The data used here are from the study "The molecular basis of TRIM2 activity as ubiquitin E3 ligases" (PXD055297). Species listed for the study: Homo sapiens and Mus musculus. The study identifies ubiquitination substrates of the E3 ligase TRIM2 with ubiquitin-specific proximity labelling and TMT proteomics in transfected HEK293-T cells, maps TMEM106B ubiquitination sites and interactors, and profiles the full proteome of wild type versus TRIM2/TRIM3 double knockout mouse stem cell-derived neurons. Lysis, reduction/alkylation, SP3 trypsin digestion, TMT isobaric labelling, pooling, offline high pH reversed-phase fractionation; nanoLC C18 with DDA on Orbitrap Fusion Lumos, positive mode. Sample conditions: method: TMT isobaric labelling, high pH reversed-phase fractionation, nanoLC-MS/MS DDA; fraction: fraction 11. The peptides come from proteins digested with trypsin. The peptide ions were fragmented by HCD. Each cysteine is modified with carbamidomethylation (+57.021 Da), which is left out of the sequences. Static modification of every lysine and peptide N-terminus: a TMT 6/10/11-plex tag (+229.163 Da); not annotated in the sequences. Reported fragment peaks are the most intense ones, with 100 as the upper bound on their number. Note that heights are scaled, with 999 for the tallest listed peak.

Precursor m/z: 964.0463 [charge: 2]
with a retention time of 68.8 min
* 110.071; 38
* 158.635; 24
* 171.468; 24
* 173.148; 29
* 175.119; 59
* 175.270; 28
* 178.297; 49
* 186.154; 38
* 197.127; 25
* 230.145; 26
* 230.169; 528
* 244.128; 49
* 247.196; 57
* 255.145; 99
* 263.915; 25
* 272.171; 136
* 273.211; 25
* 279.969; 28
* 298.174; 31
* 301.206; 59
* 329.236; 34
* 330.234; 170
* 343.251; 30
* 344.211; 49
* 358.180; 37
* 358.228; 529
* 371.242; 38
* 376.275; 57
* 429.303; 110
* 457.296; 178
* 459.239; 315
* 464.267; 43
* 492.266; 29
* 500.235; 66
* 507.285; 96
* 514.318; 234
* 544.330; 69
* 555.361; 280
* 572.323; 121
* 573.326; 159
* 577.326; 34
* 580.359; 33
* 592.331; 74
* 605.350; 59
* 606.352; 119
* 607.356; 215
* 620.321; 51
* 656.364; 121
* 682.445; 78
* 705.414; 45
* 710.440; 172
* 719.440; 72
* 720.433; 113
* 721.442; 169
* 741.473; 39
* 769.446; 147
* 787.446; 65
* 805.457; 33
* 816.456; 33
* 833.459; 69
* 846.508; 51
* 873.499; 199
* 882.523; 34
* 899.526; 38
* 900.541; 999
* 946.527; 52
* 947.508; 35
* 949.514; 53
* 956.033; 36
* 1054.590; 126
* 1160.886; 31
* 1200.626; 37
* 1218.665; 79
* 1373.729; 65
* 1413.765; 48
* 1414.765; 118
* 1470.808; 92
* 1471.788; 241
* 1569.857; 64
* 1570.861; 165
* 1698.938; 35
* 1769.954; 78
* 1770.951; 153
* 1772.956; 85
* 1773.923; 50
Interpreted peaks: y(1) (175.119); whole tag (230.169); y(2)-NH3 (255.145); y(2) (272.171); int. PVT (298.174); a(1) (330.234); b(1) (358.228); y(3) (371.242); a(2) (429.303); b(2) (457.296); int. PVTSD (500.235); b(3) (514.318); y(5) (555.361); a(5) (682.445); b(5) (710.440); b(6) (873.499); y(10) (1054.590); y(11)-NH3 (1200.626); y(13) (1413.765); y(14) (1470.808); y(15) (1569.857)
Ranked matches:
- QVGPVYPVTSDIAVPR (confidence 0.99)
PTMs: only the fixed ones
Precursor mass error: +0.2 ppm
Explained intensity: 37%
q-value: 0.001
Protein match: Probable E3 ubiquitin-protein ligase DTX2 (Dtx2, Q8R3P2)
Protein positions: 175-190
Neutral mass: 1926.078 Da
Residues the ladder does not order: P4-V5, P7-D11, I12-A13